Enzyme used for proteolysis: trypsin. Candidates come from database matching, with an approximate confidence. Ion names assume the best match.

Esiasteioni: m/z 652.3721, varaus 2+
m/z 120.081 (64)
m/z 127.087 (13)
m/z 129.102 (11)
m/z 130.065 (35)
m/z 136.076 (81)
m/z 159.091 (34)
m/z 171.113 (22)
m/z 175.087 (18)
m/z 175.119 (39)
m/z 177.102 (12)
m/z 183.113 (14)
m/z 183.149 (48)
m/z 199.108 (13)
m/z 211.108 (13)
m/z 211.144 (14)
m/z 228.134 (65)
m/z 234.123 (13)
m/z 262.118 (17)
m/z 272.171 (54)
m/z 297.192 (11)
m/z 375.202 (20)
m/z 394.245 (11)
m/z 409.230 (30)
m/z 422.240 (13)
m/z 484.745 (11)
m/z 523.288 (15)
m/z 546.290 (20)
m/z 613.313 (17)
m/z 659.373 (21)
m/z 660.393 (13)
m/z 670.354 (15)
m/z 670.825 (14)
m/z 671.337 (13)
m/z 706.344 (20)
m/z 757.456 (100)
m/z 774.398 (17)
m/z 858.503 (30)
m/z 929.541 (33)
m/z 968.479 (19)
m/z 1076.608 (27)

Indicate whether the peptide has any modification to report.
Modifications to report: none.

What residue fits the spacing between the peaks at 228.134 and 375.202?
Measured gap 147.068 versus residue mass 147.068: a match to phenylalanine (F).

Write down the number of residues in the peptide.
Residue count: 12.

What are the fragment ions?
mz,ion
175.119,y1+
757.456,y7+
858.503,y8+
929.541,y9+
1076.608,y10+
228.134,b2+
375.202,b3+
211.108,b2-NH3+
120.081,F immonium

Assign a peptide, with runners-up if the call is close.
INFATPGITTIR (confidence 0.99)

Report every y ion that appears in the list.
y1, y7, y8, y9 and y10.

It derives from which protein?
FACT complex subunit (PTSG_07243, F2UEG8, Salpingoeca rosetta), residues 551 to 562.